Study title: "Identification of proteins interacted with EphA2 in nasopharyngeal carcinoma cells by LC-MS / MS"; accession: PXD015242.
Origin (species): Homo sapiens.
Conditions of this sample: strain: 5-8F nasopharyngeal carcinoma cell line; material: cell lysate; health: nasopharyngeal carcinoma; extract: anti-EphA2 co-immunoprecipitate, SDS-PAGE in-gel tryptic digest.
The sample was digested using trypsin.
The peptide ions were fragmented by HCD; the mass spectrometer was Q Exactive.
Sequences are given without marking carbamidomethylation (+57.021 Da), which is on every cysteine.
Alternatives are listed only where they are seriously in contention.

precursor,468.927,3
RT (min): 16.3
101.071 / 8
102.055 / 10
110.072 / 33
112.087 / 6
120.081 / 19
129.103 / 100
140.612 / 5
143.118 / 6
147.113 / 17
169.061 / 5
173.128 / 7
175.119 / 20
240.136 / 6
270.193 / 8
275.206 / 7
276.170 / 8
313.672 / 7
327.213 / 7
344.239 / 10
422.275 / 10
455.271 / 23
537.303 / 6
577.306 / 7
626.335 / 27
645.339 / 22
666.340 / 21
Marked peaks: y1-H2O at 129.103, b6 at 626.335, b4 at 455.271, y5 at 666.340, F immonium at 120.081, y1 at 147.113, y3 at 422.275, E immonium at 102.055, b2 at 270.193, Q immonium at 101.071, y2 at 275.206, b3 at 327.213, b6^2 at 313.672, R-NH3 immonium at 112.087, y4 at 537.303
Proposed sequence: RLGQNGIEDFKK 99%
PTMs: none
Molecular formula: C61H101N19O19
Calculated monoisotopic mass: 1403.7521 Da
Bond coverage: 9 of 11
Order not fixed by the main ion series: R1-L2, N5-G6